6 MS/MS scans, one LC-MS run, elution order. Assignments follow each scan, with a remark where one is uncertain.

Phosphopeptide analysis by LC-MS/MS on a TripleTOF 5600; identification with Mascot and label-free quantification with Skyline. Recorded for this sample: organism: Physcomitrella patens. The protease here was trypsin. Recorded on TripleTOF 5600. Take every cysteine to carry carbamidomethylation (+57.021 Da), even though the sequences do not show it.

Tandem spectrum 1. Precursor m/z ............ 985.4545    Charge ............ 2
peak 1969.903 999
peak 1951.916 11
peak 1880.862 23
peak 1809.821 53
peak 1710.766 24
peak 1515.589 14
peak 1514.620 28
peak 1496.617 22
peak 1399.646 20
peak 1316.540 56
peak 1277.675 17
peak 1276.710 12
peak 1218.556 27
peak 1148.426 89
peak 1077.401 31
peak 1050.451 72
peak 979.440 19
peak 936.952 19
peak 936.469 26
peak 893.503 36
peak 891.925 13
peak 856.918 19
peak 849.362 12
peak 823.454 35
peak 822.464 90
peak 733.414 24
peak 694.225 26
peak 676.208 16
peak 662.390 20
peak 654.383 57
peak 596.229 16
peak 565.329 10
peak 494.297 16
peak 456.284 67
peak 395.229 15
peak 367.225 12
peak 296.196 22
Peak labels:
- 456.28: y5
- 654.38: y7 +PT
- 822.46: y9 +PA
- 893.50: y10 +A
- 1276.71: y14
- 694.23: b6
- 1077.40: b10
- 1148.43: b11 +A
- 1316.54: b13 +PA
- 1514.62: b15 +PT
- 1710.77: b17 +PV
- 1809.82: b18 +V
- 1880.86: b19 +A
- 676.21: b6-18
- 979.44: b10-98
- 1050.45: b11-98
- 1218.56: b13-98
- 1496.62: b15-18
- 891.93: b19-98^2+
- 936.47: precursor-98^2+
- 1969.90: precursor
- 296.20: internal-PVV
- 395.23: internal-PTPV
- 494.30: internal-PTPVV
Possible sequences:
#1 NSS(ph)HSTPQSAAPAPTPVVAA (30%)
#2 NS(ph)SHSTPQSAAPAPTPVVAA (30%)
#3 NSSHST(ph)PQSAAPAPTPVVAA (15%)
#4 NSSHS(ph)TPQSAAPAPTPVVAA (10%)
The doubt is over which residue is modified.

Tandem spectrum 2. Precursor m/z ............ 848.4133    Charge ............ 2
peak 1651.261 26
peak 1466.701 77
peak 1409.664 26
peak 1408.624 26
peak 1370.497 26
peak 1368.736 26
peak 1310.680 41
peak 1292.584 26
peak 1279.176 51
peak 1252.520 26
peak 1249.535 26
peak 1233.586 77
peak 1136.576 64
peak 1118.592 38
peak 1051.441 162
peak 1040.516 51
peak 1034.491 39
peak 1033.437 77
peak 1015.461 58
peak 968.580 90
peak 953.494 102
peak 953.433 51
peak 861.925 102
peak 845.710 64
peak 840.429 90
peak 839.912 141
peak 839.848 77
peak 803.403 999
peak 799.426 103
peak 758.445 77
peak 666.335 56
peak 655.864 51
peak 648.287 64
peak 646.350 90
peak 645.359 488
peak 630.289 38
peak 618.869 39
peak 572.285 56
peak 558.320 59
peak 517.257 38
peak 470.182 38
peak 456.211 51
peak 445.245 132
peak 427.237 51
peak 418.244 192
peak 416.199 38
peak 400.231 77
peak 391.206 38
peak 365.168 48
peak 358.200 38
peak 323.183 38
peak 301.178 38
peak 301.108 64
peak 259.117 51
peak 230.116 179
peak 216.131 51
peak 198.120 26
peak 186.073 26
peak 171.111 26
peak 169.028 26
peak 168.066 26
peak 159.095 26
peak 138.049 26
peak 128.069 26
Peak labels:
- 230.12: y2 +PN
- 445.25: y4 +SK
- 558.32: y5 +I
- 645.36: y6 +S
- 758.45: y7 +I
- 968.58: y9 +PL
- 1466.70: b14
- 427.24: y4-18
- 1310.68: y13-98
- 655.86: y13-98^2+
- 953.49: b10-98
- 1040.52: b11-98
- 1233.59: b12-18
- 1368.74: b14-98
- 799.43: precursor-98^2+
- 839.91: precursor-17^2+
Possible sequences:
#1 SSLGSES(ph)PLISISKPN (60%)
#2 SSLGS(ph)ESPLISISKPN (20%)
#3 another sequence or form (20%)
The doubt is over which residue is modified.

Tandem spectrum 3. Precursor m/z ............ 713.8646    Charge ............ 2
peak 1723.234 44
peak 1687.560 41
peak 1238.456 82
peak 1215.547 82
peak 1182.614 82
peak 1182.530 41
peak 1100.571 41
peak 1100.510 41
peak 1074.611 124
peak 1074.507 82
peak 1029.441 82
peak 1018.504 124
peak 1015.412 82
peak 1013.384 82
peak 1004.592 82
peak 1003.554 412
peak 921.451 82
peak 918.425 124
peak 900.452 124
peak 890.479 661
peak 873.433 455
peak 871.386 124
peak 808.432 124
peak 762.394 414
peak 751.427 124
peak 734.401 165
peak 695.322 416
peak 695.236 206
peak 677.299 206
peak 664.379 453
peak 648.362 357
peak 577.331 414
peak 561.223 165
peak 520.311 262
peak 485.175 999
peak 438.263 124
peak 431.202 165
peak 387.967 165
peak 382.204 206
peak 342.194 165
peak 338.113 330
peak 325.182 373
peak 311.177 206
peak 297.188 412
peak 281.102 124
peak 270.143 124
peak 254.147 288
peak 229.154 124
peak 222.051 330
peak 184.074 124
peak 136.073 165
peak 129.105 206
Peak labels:
- 520.31: y4
- 577.33: y5 +G
- 648.36: y6 +A
- 890.48: y8 +QN
- 1003.55: y9 +I
- 1074.61: y10 +A
- 873.43: y8-17
- 254.15: b3-98
- 325.18: b4-98
- 438.26: b5-98
- 808.43: b9-98
- 664.38: precursor-98^2+
- 136.07: imm Y
Possible sequences:
#1 ALS(ph)AIQNAGPLYK with an M+1 precursor (99%)

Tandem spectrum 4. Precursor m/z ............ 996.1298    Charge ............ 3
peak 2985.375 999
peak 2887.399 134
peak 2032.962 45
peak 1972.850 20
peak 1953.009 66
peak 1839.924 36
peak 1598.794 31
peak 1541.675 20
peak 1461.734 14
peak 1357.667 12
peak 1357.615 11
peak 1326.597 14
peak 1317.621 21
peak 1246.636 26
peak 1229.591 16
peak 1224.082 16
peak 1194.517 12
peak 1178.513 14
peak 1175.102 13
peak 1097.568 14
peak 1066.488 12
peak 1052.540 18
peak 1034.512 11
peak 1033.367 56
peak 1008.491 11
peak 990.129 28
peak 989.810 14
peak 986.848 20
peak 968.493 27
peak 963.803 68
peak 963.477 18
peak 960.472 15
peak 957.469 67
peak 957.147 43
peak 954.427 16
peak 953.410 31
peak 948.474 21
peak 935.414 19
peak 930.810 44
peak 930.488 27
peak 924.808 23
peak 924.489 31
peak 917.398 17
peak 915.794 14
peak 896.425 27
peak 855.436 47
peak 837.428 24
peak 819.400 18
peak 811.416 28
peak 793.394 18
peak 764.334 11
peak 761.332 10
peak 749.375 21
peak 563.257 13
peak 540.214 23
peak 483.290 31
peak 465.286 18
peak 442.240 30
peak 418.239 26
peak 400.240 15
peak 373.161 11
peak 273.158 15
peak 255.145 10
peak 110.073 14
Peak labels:
- 540.21: y4
- 953.41: y8
- 1066.49: y9 +I
- 273.16: b3 +KGS
- 483.29: b5 +PL
- 1326.60: b12
- 1541.68: b14 +SQ
- 896.43: b16^2+ +HI
- 2032.96: b18 +QI
- 442.24: y4-98
- 855.44: y8-98
- 935.41: y8-18
- 1194.52: y20-18^2+
- 255.15: b3-18
- 465.29: b5-18
- 1008.49: b18-17^2+
- 989.81: precursor-18^3+
- 990.13: precursor-17^3+
- 2985.38: precursor
- 110.07: imm H
Possible sequences:
#1 KGSPLPSSY(ph)TLDSQHIQIPTSQPTS(ph)R with an M+1 precursor (50%)
#2 KGSPLPSSY(ph)TLDSQHIQIPTSQPT(ph)SR with an M+1 precursor (20%)
#3 another sequence or form (30%)
The doubt is over which residue is modified.

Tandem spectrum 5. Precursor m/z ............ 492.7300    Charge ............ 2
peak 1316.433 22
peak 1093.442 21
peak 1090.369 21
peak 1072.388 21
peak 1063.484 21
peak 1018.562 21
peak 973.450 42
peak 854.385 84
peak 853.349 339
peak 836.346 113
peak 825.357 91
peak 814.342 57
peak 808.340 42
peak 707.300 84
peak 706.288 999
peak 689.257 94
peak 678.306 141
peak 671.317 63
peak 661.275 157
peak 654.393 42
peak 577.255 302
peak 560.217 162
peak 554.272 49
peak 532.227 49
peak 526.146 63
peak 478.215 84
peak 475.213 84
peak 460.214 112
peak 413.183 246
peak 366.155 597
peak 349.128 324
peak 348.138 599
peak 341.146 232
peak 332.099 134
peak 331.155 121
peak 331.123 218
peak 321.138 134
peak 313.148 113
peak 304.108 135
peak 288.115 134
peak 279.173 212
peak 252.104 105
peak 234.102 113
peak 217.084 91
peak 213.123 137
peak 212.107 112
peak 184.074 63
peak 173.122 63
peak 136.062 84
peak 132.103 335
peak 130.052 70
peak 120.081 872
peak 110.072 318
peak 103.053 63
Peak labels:
- 132.10: y1 +L
- 279.17: y2 +F
- 366.16: b3 +NNH
- 577.26: b5 +PN
- 706.29: b6 +E
- 348.14: b3-18
- 349.13: b3-17
- 560.22: b5-17
- 689.26: b6-17
- 836.35: b7-17
- 212.11: internal-PN
- 341.15: internal-PNE
- 110.07: imm H
- 120.08: imm F
Possible sequences:
#1 NNHPNEFL (90%)

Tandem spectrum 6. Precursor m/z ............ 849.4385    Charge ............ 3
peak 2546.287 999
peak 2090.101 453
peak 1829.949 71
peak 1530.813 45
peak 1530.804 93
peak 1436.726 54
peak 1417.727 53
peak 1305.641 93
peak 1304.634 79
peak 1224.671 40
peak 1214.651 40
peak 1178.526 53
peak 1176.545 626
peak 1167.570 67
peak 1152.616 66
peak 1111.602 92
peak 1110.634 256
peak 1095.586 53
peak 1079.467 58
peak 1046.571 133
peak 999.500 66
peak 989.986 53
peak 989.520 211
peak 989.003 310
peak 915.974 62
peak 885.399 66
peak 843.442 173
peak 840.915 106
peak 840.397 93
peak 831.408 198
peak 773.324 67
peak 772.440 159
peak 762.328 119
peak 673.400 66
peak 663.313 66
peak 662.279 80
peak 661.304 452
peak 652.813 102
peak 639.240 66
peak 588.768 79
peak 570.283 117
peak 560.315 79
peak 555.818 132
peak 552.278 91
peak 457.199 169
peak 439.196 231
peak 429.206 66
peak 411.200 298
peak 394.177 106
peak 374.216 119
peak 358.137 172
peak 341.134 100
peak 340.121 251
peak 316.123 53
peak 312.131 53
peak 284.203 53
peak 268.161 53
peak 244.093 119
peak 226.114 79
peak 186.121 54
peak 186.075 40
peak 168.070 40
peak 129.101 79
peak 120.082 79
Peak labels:
- 661.30: y6
- 1079.47: y10
- 1176.55: y11 +P
- 588.77: y11^2+
- 1304.63: y12 +K
- 652.81: y12^2+
- 1417.73: y13 +L
- 1530.80: y14 +L
- 1829.95: y17 +EGI
- 989.00: y18^2+ +F
- 2090.10: y19 +L
- 244.09: b2 +EN
- 358.14: b3 +N
- 457.20: b4 +V
- 570.28: b5 +L
- 843.44: b15^2+
- 129.10: y1-18
- 340.12: b3-18
- 439.20: b4-18
- 552.28: b5-18
- 885.40: b8-18
- 1224.67: b11-18
- 429.21: a4
- 2546.29: precursor
- 120.08: imm F
- 1305.64: y12 isotope
Possible sequences:
#1 ENNVLFEGILLKPSMVTPGAECK (99%)